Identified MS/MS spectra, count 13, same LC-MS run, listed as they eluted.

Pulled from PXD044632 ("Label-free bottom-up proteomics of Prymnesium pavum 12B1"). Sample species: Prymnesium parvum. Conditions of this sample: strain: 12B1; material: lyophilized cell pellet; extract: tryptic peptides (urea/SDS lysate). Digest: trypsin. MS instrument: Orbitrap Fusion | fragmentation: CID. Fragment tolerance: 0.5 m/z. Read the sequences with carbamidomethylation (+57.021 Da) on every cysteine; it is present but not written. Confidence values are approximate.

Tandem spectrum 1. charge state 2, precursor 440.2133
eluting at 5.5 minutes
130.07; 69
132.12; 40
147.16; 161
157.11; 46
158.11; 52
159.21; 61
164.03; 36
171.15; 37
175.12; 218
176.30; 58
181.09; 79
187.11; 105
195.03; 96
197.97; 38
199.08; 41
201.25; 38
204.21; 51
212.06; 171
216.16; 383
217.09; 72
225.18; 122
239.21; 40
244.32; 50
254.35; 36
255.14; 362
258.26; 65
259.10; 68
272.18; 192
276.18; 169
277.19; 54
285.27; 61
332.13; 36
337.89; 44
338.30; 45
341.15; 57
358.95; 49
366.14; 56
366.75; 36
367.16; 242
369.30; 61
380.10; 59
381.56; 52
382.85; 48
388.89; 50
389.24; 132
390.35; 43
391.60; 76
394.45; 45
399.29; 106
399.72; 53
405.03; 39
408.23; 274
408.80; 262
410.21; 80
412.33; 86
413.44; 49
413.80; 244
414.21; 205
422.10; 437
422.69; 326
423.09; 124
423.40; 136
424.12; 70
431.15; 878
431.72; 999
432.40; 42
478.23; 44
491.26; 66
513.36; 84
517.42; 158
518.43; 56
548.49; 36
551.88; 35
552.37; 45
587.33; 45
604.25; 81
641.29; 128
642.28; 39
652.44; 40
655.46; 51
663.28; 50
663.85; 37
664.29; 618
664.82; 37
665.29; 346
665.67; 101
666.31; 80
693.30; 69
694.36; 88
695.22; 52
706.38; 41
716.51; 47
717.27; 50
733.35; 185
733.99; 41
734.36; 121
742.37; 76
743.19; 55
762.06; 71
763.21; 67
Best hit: SQM(ox)QLEK
Estimated probability: 95%
Explained intensity: 26%
Bond coverage: 5 of 6
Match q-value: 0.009
From protein: Mitochondrial-processing peptidase subunit beta (AB1Y20_022992, A0AB34JEX8)
Protein positions: 83-89
Protein's organism: Prymnesium parvum
Fragment assignments: 147.16 = y1, 276.18 = y2, 389.24 = y3, 517.42 = y4, 664.29 = y5, 216.16 = b2, 491.26 = b4, 604.25 = b5, 733.35 = b6, 130.07 = y1-NH3, 199.08 = b2-NH3, 587.33 = b5-NH3, 431.15 = precursor-H2O++, 390.35 = y3 M+1, 518.43 = y4 M+1

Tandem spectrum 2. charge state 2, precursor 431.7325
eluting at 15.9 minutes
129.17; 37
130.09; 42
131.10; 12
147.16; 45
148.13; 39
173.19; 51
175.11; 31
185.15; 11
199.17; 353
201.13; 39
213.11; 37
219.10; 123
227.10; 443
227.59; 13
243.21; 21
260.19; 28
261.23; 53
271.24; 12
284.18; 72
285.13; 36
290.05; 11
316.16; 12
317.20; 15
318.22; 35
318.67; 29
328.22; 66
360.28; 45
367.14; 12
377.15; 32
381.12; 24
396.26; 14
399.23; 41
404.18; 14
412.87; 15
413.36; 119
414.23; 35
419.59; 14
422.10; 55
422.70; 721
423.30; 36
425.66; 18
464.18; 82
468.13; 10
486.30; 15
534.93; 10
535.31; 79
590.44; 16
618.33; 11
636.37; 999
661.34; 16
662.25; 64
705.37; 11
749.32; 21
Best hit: IITASSDR
Estimated probability: 99%
Explained intensity: 69%
Bond coverage: 6 of 7
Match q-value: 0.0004
From protein: Dynein assembly factor with WD repeat domains 1 (AB1Y20_016701, A0AB34IC54)
Protein positions: 373-380
Protein's organism: Prymnesium parvum
Fragment assignments: 175.11 = y1, 377.15 = y3, 464.18 = y4, 535.31 = y5, 636.37 = y6, 318.67 = y6++, 749.32 = y7, 227.10 = b2, 328.22 = b3, 399.23 = b4, 486.30 = b5, 199.17 = a2, 422.70 = precursor-H2O++

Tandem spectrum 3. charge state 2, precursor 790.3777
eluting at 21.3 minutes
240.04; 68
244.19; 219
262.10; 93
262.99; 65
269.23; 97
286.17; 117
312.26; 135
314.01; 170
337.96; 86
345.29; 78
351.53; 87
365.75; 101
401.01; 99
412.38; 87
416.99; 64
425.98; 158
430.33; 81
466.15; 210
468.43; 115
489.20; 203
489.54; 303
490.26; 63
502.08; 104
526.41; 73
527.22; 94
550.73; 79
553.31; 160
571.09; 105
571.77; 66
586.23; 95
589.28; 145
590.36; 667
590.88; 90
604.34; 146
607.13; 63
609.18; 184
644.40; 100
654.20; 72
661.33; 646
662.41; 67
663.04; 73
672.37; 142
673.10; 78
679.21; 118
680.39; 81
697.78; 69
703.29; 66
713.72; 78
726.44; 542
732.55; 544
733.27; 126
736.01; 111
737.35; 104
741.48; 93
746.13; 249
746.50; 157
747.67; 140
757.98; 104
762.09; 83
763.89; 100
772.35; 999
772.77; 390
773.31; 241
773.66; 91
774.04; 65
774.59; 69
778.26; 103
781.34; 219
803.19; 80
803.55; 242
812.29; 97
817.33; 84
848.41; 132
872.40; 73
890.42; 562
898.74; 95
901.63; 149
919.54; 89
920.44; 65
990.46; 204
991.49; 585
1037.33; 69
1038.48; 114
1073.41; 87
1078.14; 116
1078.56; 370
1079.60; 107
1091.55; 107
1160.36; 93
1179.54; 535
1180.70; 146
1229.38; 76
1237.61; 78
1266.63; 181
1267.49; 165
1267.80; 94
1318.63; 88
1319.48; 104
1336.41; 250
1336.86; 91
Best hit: GAGGASTSTSAAATSSAPK
Estimated probability: 99%
Explained intensity: 49%
Bond coverage: 14 of 18
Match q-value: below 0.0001
From protein: WW domain-containing protein (AB1Y20_020299, A0AB34JUB1)
Protein positions: 403-421
Protein's organism: Prymnesium parvum
Fragment assignments: 244.19 = y2, 489.54 = y5, 590.36 = y6, 661.33 = y7, 732.55 = y8, 803.55 = y9, 890.42 = y10, 991.49 = y11, 1078.56 = y12, 1179.54 = y13, 1266.63 = y14, 697.78 = y16++, 726.44 = y17++, 762.09 = y18++, 314.01 = b5, 401.01 = b6, 502.08 = b7, 589.28 = b8, 848.41 = b11, 919.54 = b12, 990.46 = b13, 1091.55 = b14, 644.40 = y7-NH3, 872.40 = y10-H2O, 672.37 = b9-H2O, 1073.41 = b14-H2O, 1318.63 = b17-H2O, 286.17 = a5, 1237.61 = a16, 781.34 = precursor-H2O++, 920.44 = b12 M+1, 1079.60 = y12 M+1, 1180.70 = y13 M+1, 1267.49 = y14 M+1

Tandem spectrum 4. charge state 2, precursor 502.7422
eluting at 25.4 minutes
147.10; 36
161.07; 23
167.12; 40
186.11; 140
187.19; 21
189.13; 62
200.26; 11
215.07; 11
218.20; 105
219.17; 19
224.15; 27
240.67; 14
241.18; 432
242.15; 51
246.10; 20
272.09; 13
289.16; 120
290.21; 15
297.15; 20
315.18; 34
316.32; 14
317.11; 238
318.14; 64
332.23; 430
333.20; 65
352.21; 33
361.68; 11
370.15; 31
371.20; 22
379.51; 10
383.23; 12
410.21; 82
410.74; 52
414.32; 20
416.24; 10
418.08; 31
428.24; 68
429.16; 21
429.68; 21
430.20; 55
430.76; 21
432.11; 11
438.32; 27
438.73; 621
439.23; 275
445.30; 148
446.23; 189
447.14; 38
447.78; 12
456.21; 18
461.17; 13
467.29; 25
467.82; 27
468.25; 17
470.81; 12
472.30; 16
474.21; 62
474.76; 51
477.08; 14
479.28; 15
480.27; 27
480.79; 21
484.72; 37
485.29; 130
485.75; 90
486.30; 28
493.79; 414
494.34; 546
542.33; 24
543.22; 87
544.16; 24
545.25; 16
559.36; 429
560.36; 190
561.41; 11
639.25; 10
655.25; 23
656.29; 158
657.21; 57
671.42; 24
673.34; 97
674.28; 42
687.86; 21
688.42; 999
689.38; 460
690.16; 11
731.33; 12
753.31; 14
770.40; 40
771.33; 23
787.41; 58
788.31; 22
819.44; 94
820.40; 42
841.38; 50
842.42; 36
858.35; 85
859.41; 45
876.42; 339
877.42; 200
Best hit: GAGMENINAK
Estimated probability: 99%
Explained intensity: 67%
Bond coverage: 8 of 9
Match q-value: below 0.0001
From protein: Ribosomal protein eL8/eL30/eS12/Gadd45 domain-containing protein (AB1Y20_007858, A0AB34IT12)
Protein positions: 13-22
Protein's organism: Prymnesium parvum
Fragment assignments: 147.10 = y1, 218.20 = y2, 332.23 = y3, 445.30 = y4, 559.36 = y5, 688.42 = y6, 819.44 = y7, 410.21 = y7++, 876.42 = y8, 438.73 = y8++, 186.11 = b3, 317.11 = b4, 446.23 = b5, 673.34 = b7, 787.41 = b8, 858.35 = b9, 315.18 = y3-NH3, 671.42 = y6-NH3, 543.22 = b6-NH3, 655.25 = b7-H2O, 656.29 = b7-NH3, 770.40 = b8-NH3, 841.38 = b9-NH3, 289.16 = a4, 493.79 = precursor-H2O++, 447.14 = b5 M+1, 544.16 = b6-NH3 M+1, 560.36 = y5 M+1, 657.21 = b7-NH3 M+1, 674.28 = b7 M+1, 689.38 = y6 M+1, 771.33 = b8-NH3 M+1, 788.31 = b8 M+1, 820.40 = y7 M+1, 877.42 = y8 M+1

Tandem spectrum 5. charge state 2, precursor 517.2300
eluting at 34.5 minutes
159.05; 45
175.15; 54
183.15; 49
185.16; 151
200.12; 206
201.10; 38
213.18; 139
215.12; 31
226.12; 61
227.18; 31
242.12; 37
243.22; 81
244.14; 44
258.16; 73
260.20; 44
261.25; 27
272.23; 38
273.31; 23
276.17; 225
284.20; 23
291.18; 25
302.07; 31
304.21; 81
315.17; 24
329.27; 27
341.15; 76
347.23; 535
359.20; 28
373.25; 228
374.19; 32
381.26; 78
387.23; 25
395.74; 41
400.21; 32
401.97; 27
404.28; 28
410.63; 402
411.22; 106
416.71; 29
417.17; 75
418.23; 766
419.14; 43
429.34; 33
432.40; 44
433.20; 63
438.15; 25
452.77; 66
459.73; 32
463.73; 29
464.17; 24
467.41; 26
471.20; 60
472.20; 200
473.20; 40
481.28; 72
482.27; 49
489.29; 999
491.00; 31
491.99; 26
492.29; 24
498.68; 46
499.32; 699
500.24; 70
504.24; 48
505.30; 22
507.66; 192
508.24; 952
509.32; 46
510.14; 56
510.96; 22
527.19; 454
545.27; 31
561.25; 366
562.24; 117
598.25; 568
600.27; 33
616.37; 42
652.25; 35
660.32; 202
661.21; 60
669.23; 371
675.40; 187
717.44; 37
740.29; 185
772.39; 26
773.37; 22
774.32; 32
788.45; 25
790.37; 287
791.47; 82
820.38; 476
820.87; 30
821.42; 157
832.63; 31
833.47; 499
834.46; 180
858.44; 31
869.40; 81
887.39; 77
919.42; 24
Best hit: ENDWAAAEK
Estimated probability: 99%
Explained intensity: 49%
Bond coverage: 6 of 8
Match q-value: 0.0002
From protein: PH domain-containing protein (AB1Y20_021745, A0AB34JLH7)
Protein positions: 534-542
Protein's organism: Prymnesium parvum
Fragment assignments: 276.17 = y2, 347.23 = y3, 418.23 = y4, 489.29 = y5, 675.40 = y6, 790.37 = y7, 359.20 = b3, 545.27 = b4, 258.16 = y2-H2O, 400.21 = y4-H2O, 472.20 = y5-NH3, 772.39 = y7-H2O, 226.12 = b2-H2O, 341.15 = b3-H2O, 527.19 = b4-H2O, 598.25 = b5-H2O, 669.23 = b6-H2O, 740.29 = b7-H2O, 869.40 = b8-H2O, 508.24 = precursor-H2O++, 159.05 = Imm-W, 419.14 = y4 M+1, 473.20 = y5-NH3 M+1, 791.47 = y7 M+1

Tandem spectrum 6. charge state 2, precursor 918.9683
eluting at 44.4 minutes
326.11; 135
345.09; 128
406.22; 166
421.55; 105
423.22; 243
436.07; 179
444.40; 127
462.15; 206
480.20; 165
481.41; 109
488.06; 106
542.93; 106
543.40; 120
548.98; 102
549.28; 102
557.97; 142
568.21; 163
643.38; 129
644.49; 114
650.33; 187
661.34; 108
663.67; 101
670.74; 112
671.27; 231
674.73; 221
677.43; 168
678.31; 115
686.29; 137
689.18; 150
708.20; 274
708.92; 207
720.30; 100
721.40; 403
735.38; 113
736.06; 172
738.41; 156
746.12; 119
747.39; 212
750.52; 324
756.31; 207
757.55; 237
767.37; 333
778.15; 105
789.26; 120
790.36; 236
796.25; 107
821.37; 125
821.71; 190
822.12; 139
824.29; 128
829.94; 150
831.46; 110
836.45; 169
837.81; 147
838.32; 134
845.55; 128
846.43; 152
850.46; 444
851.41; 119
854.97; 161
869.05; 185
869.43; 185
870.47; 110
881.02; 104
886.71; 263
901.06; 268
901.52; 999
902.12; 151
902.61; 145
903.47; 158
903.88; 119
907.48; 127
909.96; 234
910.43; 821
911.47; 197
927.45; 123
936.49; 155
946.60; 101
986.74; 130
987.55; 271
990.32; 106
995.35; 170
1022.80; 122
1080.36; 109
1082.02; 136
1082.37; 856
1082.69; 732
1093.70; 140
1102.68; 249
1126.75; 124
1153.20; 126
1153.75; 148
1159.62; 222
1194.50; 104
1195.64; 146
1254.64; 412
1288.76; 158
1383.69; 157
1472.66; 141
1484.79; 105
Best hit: TGVYKEGDETNGAAVVVK
Estimated probability: 99%
Explained intensity: 18%
Bond coverage: 8 of 17
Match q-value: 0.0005
From protein: HAD-like domain-containing protein (AB1Y20_014827, A0AB34JVD6)
Protein positions: 352-369
Protein's organism: Prymnesium parvum
Fragment assignments: 444.40 = y4, 643.38 = y7, 757.55 = y8, 987.55 = y10, 1102.68 = y11, 1159.62 = y12, 1288.76 = y13, 708.92 = y14++, 549.28 = b5, 735.38 = b7, 850.46 = b8, 1194.50 = b11, 661.34 = b6-NH3, 910.43 = precursor-H2O++, 851.41 = b8 M+1

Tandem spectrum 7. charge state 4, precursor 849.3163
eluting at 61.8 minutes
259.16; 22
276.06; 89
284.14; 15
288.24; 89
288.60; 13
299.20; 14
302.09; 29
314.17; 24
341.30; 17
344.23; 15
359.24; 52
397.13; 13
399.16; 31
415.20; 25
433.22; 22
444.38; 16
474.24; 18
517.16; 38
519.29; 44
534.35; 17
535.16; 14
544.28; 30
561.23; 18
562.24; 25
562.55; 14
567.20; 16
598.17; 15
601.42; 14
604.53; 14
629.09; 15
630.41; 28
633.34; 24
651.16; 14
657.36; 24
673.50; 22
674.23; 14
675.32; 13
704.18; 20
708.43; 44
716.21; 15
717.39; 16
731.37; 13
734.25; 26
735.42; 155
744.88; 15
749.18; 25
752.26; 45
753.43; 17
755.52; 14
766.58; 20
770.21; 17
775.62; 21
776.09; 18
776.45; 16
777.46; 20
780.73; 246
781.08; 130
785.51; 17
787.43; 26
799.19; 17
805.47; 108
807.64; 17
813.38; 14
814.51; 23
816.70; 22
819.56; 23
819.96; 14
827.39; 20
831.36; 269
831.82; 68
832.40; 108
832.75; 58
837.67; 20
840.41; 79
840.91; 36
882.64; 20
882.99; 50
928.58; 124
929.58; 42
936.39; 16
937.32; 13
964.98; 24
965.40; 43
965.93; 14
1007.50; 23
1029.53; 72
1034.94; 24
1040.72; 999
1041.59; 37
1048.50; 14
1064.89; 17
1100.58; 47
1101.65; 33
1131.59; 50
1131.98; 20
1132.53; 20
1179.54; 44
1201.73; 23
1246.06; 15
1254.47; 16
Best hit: DCPESCGVCTTGCM(ox)DHDENCKGWAFQEK
Estimated probability: 85%
Alternative assignments: something unlisted, 15%
Explained intensity: 24%
Bond coverage: 1 of 27
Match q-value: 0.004
From protein: ShKT domain-containing protein (AB1Y20_023137, A0AB34JDI6)
Protein positions: 200-227
Protein's organism: Prymnesium parvum
Fragment assignments: 749.18 = b6, 276.06 = y2 or b2, 1040.72 = y26+++ or b26+++

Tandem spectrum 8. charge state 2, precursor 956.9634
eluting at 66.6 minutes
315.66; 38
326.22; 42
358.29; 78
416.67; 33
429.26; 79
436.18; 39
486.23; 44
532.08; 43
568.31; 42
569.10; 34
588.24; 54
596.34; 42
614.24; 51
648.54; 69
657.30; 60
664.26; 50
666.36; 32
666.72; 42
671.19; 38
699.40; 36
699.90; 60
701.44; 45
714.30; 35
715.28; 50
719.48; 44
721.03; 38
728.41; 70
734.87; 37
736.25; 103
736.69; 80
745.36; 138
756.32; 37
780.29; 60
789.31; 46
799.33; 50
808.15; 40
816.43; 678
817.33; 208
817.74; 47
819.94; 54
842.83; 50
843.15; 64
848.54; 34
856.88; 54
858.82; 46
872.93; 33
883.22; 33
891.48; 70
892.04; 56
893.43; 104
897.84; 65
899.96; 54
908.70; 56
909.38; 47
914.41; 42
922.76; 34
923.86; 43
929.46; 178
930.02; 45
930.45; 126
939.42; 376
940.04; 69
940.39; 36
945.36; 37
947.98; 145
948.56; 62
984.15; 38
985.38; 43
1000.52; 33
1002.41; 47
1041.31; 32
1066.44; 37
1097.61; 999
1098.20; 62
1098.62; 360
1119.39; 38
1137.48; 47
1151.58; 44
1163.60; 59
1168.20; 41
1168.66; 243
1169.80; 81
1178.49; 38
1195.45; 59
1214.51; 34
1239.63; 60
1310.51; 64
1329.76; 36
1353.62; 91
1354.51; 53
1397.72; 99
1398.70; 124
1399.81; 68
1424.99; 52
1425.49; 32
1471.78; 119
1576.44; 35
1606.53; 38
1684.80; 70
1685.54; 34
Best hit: MPPYANAAPAPLASNGGASR
Estimated probability: 99%
Explained intensity: 43%
Bond coverage: 10 of 19
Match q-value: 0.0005
From protein: RanBP2-type domain-containing protein (AB1Y20_002704, A0AB34JA39)
Protein positions: 274-293
Protein's organism: Prymnesium parvum
Fragment assignments: 719.48 = y8, 929.46 = y10, 1000.52 = y11, 1097.61 = y12, 1168.66 = y13, 1239.63 = y14, 1353.62 = y15, 1684.80 = y18, 891.48 = y19++, 326.22 = b3, 745.36 = b7, 816.43 = b8, 429.26 = y5-H2O, 701.44 = y8-H2O, 1151.58 = y13-NH3, 657.30 = b6-NH3, 728.41 = b7-NH3, 799.33 = b8-NH3, 947.98 = precursor-H2O++, 817.33 = b8 M+1, 1169.80 = y13 M+1, 1354.51 = y15 M+1

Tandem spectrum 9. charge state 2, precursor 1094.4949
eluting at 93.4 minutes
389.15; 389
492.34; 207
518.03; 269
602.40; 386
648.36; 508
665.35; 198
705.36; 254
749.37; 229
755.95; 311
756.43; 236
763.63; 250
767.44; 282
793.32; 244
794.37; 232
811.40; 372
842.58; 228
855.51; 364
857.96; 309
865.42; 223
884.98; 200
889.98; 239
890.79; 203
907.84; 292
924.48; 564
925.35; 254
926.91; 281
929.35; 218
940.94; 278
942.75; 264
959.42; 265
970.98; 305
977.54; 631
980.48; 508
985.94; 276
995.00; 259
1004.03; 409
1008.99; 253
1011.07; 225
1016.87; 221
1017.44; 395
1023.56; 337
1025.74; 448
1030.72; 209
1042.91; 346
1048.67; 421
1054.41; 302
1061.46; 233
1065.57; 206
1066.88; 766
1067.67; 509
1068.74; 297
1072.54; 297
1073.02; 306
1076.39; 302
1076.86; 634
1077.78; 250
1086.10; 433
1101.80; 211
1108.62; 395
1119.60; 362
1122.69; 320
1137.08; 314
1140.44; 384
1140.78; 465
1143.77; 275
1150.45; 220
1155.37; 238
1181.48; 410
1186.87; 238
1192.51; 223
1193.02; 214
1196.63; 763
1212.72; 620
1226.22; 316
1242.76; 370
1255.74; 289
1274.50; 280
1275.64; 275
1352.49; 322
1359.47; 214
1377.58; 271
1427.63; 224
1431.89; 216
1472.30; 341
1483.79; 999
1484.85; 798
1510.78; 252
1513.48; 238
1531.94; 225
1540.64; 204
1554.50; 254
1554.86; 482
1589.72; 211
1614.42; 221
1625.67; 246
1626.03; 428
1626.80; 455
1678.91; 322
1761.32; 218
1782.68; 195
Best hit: GDYVQAASNAASELYGYGHSK
Estimated probability: 99%
Explained intensity: 21%
Bond coverage: 8 of 20
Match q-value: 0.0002
From protein: Uncharacterized protein (AB1Y20_011375, A0AB34IPZ0)
Protein positions: 257-277
Protein's organism: Prymnesium parvum
Fragment assignments: 648.36 = y6, 811.40 = y7, 924.48 = y8, 1140.78 = y10, 1483.79 = y14, 1554.86 = y15, 1626.03 = y16, 705.36 = b7, 977.54 = b10, 1048.67 = b11, 1377.58 = b14, 1540.64 = b15, 959.42 = b10-H2O, 925.35 = y8 M+1, 1484.85 = y14 M+1

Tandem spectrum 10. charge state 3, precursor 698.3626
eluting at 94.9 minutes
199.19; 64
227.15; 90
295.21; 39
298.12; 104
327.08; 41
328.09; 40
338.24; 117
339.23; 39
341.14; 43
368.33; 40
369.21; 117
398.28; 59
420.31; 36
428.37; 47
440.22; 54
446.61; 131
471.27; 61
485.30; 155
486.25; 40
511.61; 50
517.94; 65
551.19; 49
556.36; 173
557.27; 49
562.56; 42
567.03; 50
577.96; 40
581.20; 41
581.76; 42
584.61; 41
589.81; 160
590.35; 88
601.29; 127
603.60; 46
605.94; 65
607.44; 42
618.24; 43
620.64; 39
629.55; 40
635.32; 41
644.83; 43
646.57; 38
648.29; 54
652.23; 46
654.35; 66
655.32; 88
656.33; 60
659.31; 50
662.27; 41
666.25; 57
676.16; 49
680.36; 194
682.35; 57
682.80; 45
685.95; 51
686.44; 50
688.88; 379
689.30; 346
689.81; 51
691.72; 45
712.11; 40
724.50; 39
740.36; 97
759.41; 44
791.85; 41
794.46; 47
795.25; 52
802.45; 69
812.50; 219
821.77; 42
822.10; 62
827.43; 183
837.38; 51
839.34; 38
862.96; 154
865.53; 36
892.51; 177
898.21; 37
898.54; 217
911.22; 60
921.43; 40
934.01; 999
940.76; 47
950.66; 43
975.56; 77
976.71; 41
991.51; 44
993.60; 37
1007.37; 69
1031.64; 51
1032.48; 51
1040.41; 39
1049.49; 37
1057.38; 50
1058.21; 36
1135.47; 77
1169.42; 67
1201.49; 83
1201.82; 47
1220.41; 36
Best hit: LLAAAAVPHDELPCIAFER
Estimated probability: 99%
Explained intensity: 36%
Bond coverage: 7 of 18
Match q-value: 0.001
From protein: Uroporphyrinogen-III synthase (AB1Y20_010809, A0AB34ISV9)
Protein positions: 57-75
Protein's organism: Prymnesium parvum
Fragment assignments: 635.32 = y5, 795.25 = y6, 892.51 = y7, 446.61 = y7++, 827.43 = y14++, 862.96 = y15++, 898.54 = y16++, 934.01 = y17++, 227.15 = b2, 298.12 = b3, 369.21 = b4, 440.22 = b5, 1201.49 = b12, 601.29 = b12++, 689.30 = b8-H2O, 199.19 = a2

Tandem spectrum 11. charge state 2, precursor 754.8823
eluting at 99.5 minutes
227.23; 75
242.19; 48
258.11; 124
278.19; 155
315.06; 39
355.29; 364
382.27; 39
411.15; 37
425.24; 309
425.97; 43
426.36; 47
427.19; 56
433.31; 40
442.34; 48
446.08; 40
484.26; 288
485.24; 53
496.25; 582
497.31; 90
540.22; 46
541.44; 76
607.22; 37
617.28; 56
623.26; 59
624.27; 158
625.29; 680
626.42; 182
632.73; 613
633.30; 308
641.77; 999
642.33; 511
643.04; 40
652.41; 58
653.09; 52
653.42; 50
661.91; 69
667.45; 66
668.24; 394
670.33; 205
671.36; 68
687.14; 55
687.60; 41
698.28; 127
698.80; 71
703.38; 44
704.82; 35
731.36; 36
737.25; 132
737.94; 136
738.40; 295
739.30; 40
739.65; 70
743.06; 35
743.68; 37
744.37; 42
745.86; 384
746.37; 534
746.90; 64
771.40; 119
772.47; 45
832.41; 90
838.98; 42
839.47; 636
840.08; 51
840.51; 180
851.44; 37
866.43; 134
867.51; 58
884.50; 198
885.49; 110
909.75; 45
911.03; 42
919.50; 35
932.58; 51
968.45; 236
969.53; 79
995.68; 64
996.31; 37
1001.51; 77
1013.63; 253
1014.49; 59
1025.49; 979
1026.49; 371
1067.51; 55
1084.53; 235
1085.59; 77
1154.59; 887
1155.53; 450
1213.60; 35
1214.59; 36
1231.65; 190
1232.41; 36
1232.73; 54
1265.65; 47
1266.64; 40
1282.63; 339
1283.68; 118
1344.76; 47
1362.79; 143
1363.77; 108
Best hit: LLQEGETLEAFMK
Estimated probability: 99%
Explained intensity: 69%
Bond coverage: 12 of 12
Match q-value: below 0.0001
From protein: Fimbrin (AB1Y20_003342, A0AB34JAL3)
Protein positions: 702-714
Protein's organism: Prymnesium parvum
Fragment assignments: 278.19 = y2, 425.24 = y3, 496.25 = y4, 625.29 = y5, 738.40 = y6, 839.47 = y7, 968.45 = y8, 1025.49 = y9, 1154.59 = y10, 1282.63 = y11, 641.77 = y11++, 698.28 = y12++, 227.23 = b2, 355.29 = b3, 484.26 = b4, 541.44 = b5, 670.33 = b6, 771.40 = b7, 884.50 = b8, 1013.63 = b9, 1084.53 = b10, 1231.65 = b11, 1362.79 = b12, 607.22 = y5-H2O, 1265.65 = y11-NH3, 652.41 = b6-H2O, 866.43 = b8-H2O, 1067.51 = b10-NH3, 1213.60 = b11-H2O, 1214.59 = b11-NH3, 1344.76 = b12-H2O, 746.37 = precursor-H2O++, 485.24 = b4 M+1, 497.31 = y4 M+1, 626.42 = y5 M+1, 671.36 = b6 M+1, 739.30 = y6 M+1, 772.47 = b7 M+1, 885.49 = b8 M+1, 969.53 = y8 M+1, 1014.49 = b9 M+1, 1026.49 = y9 M+1, 1085.59 = b10 M+1, 1155.53 = y10 M+1, 1266.64 = y11-NH3 M+1, 1283.68 = y11 M+1, 1363.77 = b12 M+1

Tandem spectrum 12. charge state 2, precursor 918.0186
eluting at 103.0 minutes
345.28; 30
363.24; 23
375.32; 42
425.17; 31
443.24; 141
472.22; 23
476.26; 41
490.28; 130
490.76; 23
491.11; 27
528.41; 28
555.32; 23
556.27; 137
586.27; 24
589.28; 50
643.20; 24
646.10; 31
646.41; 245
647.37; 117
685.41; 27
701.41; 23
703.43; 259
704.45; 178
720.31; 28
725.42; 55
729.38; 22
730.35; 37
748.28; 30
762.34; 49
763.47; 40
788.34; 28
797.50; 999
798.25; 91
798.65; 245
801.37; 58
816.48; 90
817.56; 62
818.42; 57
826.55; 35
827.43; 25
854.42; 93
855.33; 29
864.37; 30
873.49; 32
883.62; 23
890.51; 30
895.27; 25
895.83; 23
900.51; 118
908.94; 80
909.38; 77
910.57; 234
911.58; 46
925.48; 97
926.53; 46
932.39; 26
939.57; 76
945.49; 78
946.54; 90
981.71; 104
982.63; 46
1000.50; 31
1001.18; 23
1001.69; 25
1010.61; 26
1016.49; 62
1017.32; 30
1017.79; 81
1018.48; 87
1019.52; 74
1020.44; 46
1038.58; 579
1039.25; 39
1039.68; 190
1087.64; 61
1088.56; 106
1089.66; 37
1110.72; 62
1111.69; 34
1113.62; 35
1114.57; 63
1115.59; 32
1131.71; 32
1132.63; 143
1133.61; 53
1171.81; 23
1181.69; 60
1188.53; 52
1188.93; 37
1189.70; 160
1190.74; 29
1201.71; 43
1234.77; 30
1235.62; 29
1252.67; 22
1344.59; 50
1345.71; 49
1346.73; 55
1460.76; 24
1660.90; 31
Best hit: LVGALEAAEALPGGGALAVR
Estimated probability: 99%
Explained intensity: 38%
Bond coverage: 8 of 19
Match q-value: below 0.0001
From protein: endopeptidase La (AB1Y20_016566, A0AB34ICR3)
Protein positions: 61-80
Protein's organism: Prymnesium parvum
Fragment assignments: 345.28 = y3, 797.50 = y9, 910.57 = y10, 981.71 = y11, 1110.72 = y12, 556.27 = y12++, 1181.69 = y13, 1252.67 = y14, 725.42 = b8, 854.42 = b9, 925.48 = b10, 1038.58 = b11, 1660.90 = b19, 1234.77 = y14-H2O, 555.32 = a6, 826.55 = a9, 1010.61 = a11, 908.94 = precursor-H2O++, 855.33 = b9 M+1, 911.58 = y10 M+1, 926.53 = b10 M+1, 982.63 = y11 M+1, 1111.69 = y12 M+1

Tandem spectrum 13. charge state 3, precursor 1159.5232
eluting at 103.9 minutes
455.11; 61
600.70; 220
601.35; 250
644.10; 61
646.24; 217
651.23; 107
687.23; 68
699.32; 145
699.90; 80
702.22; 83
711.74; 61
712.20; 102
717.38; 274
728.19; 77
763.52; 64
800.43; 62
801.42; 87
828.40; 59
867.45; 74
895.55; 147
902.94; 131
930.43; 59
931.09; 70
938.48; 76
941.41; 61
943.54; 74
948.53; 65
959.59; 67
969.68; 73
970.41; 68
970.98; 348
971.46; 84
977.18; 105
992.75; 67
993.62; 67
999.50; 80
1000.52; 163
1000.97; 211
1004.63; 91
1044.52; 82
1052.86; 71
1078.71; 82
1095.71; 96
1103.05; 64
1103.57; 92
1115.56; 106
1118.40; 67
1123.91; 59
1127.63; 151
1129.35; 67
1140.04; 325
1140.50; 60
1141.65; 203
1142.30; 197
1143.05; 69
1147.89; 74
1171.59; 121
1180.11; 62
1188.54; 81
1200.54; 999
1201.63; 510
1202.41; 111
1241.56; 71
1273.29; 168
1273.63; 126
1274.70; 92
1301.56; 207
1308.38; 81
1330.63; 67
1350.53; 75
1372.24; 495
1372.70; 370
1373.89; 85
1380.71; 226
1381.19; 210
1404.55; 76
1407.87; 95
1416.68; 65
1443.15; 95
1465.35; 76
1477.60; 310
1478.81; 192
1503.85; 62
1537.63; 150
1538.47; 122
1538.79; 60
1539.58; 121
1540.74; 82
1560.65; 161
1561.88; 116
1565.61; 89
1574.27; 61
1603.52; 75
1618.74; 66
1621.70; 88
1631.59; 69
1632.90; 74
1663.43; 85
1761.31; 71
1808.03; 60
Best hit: DVCTVAAPCDAIGFSPTAATVATPPDDAALGECR
Estimated probability: 90%
Explained intensity: 34%
Bond coverage: 9 of 33
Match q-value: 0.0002
From protein: Apple domain-containing protein (AB1Y20_016331, A0AB34ICG1)
Protein positions: 305-338
Protein's organism: Prymnesium parvum
Fragment assignments: 1103.57 = y10, 1200.54 = y11, 600.70 = y11++, 1301.56 = y12, 651.23 = y12++, 1372.70 = y13, 1000.97 = y20++, 1380.71 = y27++, 646.24 = b6, 717.38 = b7, 1273.63 = b12, 1330.63 = b13, 1477.60 = b14, 1052.86 = b21++, 699.32 = b7-H2O, 1201.63 = y11 M+1, 1274.70 = b12 M+1, 1373.89 = y13 M+1